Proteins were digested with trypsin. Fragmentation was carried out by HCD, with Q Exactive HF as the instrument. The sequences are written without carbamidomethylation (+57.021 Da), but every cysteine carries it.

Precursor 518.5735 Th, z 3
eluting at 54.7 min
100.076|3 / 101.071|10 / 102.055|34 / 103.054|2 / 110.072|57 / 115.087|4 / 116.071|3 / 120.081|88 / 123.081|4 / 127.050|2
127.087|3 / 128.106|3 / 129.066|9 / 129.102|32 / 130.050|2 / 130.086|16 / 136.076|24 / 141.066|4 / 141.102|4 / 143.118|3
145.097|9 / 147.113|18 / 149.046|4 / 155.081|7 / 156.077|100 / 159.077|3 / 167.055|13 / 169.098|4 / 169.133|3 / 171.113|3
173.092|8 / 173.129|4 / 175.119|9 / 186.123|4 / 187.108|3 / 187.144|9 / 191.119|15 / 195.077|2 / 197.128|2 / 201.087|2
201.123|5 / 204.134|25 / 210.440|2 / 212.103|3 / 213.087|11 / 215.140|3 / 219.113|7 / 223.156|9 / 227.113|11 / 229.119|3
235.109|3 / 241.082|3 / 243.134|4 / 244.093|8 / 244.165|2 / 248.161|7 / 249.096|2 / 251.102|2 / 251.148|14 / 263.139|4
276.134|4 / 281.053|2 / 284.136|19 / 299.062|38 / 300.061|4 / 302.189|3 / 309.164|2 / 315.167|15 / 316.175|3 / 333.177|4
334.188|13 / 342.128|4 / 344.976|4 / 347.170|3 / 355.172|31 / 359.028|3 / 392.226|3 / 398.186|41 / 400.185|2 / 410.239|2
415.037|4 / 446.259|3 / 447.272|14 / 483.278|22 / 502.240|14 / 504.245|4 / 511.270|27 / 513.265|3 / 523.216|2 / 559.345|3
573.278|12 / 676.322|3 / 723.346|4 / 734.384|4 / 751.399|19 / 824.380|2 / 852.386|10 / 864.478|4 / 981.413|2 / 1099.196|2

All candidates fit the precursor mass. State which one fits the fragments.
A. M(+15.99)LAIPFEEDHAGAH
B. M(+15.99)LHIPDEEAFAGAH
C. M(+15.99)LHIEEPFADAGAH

B, namely M(+15.99)LHIPDEEAFAGAH. Matched b and y ions by option: 4 for A, 10 for B and 6 for C.

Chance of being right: 99%
Peak identities: 156.08 -> y1 | 227.11 -> y2 | 284.14 -> y3 | 355.17 -> y4 | 502.24 -> y5 | 573.28 -> y6 | 398.19 -> b3 | 511.27 -> b4 | 723.35 -> b6 | 852.39 -> b7 | 197.13 -> b2-CH4SO | 334.19 -> b3-CH4SO | 447.27 -> b4-CH4SO | 483.28 -> a4 | 101.07 -> AG-CO internal | 129.07 -> AG internal | 173.09 -> EA-CO internal | 191.12 -> AF-CO internal | 201.09 -> EA internal | 213.09 -> PD internal | 219.11 -> AF internal | 223.16 -> LH-CO internal | 251.15 -> LH internal | 276.13 -> FAG internal | 342.13 -> PDE internal | 347.17 -> AFAG internal | 102.06 -> immonium E | 110.07 -> immonium H | 120.08 -> immonium F